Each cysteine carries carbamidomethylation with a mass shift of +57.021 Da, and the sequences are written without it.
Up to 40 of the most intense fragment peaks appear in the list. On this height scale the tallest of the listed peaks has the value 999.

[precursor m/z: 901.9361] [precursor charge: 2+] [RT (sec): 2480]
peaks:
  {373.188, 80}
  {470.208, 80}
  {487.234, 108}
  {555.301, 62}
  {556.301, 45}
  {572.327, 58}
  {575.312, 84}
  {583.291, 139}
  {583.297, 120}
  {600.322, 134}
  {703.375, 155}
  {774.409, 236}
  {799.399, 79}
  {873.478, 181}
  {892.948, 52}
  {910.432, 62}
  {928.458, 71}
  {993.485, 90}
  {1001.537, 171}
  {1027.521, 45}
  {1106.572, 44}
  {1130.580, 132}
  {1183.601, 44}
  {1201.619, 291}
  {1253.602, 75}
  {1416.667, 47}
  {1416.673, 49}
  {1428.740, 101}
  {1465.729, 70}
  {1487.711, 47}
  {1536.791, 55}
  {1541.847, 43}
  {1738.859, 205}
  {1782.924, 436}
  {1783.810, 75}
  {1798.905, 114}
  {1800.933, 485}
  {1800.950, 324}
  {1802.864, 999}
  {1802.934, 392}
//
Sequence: SDIAYM(ox)LGHLYYANR 0.90
Chemical formula: C81H119N21O24S
Theoretical neutral mass: 1801.8458 Da
Intensity explained: 7%
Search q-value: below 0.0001
Organism: Chryseobacterium nematophagum
Assignments: 993.485 is y8 | 799.399 is y6 | 1253.602 is y10 | 1536.791 is y13-CH4SO | 1416.673 is y11 | 1487.711 is y12 | 1106.572 is y9
Likely interfering peptide: QMINIAEQVAQNNSIK (2+), giving 373.188 is b3 | 487.234 is b4 | 575.312 is y5 | 703.375 is y6 | 774.409 is y7 | 873.478 is y8 | 928.458 is b8 | 1001.537 is y9 | 1027.521 is b9 | 1130.580 is y10 | 1201.619 is y11 | 1428.740 is y13

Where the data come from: Sample source (organism): Chryseobacterium nematophagum. Sample details: material: culture supernatant (secreted proteins); time: overnight culture; extract: TCA precipitation. The proteins underwent trypsin digestion. Data acquired on timsTOF HT.